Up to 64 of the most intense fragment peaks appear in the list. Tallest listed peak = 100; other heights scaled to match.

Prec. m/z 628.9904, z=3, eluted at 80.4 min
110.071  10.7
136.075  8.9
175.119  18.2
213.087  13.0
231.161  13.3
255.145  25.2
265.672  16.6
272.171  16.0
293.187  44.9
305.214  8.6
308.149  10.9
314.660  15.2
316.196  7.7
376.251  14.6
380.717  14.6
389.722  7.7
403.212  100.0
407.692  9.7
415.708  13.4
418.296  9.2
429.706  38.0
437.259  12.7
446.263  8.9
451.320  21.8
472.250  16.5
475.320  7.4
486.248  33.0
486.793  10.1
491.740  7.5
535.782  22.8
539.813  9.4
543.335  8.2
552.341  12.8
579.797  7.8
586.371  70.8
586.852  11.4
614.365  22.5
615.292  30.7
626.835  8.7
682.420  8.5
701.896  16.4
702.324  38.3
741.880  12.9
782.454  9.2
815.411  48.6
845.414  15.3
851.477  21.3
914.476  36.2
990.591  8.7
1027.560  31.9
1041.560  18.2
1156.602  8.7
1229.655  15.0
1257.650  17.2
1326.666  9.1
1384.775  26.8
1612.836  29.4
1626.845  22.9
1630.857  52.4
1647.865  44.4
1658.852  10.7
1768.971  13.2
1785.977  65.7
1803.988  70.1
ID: (+304.21)-RS(+79.97)TELVLSPDMPR (almost certain)
Modifications: a TMTpro tag on the N-terminus and phosphorylation on S2
Chemical formula: C71[13C]7H135N20[15N]2O27PS
Error: -0.4 ppm
Matched intensity: 48%
Bond coverage: 11 of 12
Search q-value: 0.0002
Precursor neutral mass: 1883.949 Da
Assignments: 175.119 -> y1, 272.171 -> y2, 403.212 -> y3, 615.292 -> y5, 308.149 -> y5^2, 702.324 -> y6, 815.411 -> y7, 914.476 -> y8, 1027.560 -> y9, 1156.602 -> y10, 1257.650 -> y11, 231.161 -> b1^2, 314.660 -> b2^2, 429.706 -> b4^2, 486.248 -> b5^2, 535.782 -> b6^2, 741.880 -> b10^2, 255.145 -> y2-17, 1326.666 -> y12-98, 265.672 -> b2-98^2, 316.196 -> b3-98^2, 380.717 -> b4-98^2, 437.259 -> b5-98^2, 486.793 -> b6-98^2, 543.335 -> b7-98^2, 586.852 -> b8-98^2, 626.835 -> b8-18^2, 1384.775 -> b10-98, 213.087 -> int PD, 305.214 -> tag ion

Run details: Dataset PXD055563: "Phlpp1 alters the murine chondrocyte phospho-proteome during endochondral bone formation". Sample origin: Mus musculus. The sample: material: chondrocytes; extract: phosphopeptide enriched (Fe-NTA); fraction: 04. Cleavage enzyme: trypsin. Spectrometer: Orbitrap Fusion Lumos.